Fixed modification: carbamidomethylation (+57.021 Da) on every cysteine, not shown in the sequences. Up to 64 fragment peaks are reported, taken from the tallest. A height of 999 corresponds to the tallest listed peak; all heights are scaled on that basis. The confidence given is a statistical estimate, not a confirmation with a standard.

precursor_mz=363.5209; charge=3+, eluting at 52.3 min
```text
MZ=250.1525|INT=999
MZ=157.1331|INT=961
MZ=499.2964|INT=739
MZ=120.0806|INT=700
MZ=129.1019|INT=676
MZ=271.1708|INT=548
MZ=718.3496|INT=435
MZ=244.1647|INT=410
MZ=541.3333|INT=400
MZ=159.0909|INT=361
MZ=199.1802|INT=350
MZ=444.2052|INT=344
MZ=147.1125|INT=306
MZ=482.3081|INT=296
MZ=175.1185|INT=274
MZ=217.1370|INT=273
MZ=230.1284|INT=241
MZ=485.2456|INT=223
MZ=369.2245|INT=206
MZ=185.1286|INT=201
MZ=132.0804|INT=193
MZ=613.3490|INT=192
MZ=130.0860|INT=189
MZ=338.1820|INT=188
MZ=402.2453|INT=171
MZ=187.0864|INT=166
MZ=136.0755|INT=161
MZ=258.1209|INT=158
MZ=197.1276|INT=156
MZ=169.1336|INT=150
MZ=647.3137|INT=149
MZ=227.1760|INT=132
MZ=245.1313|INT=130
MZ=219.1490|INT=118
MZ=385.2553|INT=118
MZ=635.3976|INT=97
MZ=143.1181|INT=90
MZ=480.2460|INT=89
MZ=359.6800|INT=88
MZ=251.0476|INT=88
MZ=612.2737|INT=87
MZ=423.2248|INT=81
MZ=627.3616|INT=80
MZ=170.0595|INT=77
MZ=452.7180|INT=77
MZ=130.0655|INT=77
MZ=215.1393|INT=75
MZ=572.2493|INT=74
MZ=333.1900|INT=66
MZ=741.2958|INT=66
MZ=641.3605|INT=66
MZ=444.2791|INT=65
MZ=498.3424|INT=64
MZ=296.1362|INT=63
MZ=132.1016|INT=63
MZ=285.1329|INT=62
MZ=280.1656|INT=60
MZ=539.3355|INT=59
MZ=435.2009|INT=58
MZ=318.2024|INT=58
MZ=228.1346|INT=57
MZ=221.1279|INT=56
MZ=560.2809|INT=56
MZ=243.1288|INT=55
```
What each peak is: 120.0806 -> immonium F | 129.1019 -> y1-H2O | 130.0655 -> y2-NH3++ | 130.0860 -> y1-NH3 | 147.1125 -> y1 | 157.1331 -> a2 | 159.0909 -> immonium W | 185.1286 -> b2 | 296.1362 -> internal-ASH | 359.6800 -> y6++ | 423.2248 -> y3 | 444.2052 -> y7-NH3++ | 452.7180 -> y7++ | 560.2809 -> y4 | 647.3137 -> y5 | 718.3496 -> y6
Best candidate: LAWASHFEK (99%)
Modifications: none; Molecular formula: C52H73N13O13; Mass error: -3.9 ppm; Explained intensity: 36%

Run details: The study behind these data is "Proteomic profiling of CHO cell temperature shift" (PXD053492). Sample source (organism): Cricetulus griseus. The sample: strain: CHO-K1 (monoclonal antibody producing); material: cells; medium: SFM-II; treatment: 37 °C (no shift). Digestion protease: trypsin. The peptide ions were fragmented by HCD; the mass spectrometer was Orbitrap Eclipse.